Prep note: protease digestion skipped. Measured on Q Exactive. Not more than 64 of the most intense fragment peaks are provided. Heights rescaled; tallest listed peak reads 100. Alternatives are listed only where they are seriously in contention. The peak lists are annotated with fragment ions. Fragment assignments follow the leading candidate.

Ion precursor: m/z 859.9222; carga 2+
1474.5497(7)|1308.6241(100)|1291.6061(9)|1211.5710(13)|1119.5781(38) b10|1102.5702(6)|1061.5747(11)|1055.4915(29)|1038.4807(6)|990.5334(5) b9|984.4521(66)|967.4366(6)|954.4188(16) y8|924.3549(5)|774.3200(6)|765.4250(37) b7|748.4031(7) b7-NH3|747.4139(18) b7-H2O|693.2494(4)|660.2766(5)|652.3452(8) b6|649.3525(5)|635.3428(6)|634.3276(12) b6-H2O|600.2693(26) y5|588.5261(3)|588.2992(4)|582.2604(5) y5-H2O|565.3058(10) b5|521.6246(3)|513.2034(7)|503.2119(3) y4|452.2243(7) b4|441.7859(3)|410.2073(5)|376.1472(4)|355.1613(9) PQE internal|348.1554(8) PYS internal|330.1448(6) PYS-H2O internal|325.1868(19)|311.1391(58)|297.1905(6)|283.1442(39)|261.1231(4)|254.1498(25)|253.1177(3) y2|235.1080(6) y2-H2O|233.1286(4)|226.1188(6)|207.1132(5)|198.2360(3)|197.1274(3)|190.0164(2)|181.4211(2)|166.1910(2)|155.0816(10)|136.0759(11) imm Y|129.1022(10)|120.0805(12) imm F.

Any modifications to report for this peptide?
No modification to report.

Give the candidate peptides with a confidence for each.
HNSLLSLPQEPYSFS
Probability: 99%

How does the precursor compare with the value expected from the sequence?
The theoretical m/z is 859.9229, which gives an error of -0.8 ppm.

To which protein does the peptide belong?
Lysosomal alpha-glucosidase (GAA, P10253), residues 674 to 688.

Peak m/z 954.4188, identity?
m/z 954.4188 is y8: the last 8 residues (PQEPYSFS), charge 1+.